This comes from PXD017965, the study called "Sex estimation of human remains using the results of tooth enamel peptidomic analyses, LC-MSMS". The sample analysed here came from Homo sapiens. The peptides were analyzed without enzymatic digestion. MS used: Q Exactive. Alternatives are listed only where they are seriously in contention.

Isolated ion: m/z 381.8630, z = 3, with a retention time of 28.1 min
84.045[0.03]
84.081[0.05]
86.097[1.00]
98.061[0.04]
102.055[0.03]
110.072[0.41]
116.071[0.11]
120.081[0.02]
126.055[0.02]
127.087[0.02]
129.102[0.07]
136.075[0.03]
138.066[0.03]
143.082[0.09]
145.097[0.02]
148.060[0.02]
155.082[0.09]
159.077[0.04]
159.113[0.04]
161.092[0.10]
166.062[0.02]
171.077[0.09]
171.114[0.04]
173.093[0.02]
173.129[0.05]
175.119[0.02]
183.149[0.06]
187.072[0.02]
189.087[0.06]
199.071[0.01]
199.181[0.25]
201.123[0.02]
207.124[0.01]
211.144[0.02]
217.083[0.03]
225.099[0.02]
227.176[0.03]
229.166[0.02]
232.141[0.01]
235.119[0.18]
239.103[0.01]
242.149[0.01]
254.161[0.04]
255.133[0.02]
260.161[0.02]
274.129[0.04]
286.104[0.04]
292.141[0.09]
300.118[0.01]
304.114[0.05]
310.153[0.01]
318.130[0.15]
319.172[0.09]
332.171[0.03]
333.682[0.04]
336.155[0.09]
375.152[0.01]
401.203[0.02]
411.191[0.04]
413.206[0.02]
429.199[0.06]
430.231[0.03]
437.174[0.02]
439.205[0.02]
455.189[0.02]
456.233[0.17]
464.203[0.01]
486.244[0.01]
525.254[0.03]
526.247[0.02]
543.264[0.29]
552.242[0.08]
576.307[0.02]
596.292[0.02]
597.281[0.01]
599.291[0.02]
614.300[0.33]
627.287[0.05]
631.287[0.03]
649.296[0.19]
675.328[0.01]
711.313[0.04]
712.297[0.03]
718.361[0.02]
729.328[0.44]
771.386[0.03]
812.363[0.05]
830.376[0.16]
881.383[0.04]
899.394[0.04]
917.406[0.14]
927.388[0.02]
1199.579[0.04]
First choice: LLSTDASHSRG
Estimated probability: 0.99
Other candidates: none
Mods: none | Calculated monoisotopic mass: 1142.5680 Da | Precursor error: -0.7 ppm | Explained intensity: 63% | Bond coverage: 8 of 10 | Protein: Collagen alpha-1(XVII) chain (COL17A1, Q9UMD9) | Protein positions: 1281-1291 | Observed mass: 1142.567 Da
Ions assigned:
| m/z | ion |
|---|---|
| 232.14 | y2 +RG |
| 319.17 | y3 +S |
| 456.23 | y4 +H |
| 543.26 | y5 +S |
| 614.30 | y6 +A |
| 729.33 | y7 +D |
| 830.38 | y8 +T |
| 917.41 | y9 +S |
| 227.18 | b2 +LL |
| 413.21 | b8++ |
| 439.21 | y4-NH3 |
| 525.25 | y5-H2O |
| 596.29 | y6-H2O |
| 711.31 | y7-H2O |
| 712.30 | y7-NH3 |
| 812.36 | y8-H2O |
| 899.39 | y9-H2O |
| 199.18 | a2 |
| 159.08 | internal AS |
| 161.09 | internal ST-CO |
| 171.08 | internal ST-H2O |
| 173.13 | internal LS-CO |
| 187.07 | internal DA |
| 189.09 | internal ST |
| 199.07 | internal TD-H2O |
| 201.12 | internal LS |
| 217.08 | internal TD |
| 225.10 | internal SH |
| 286.10 | internal STD-H2O |
| 304.11 | internal STD |
| 375.15 | internal STDA |
| 86.10 | imm(L/I) |
| 110.07 | imm(H) |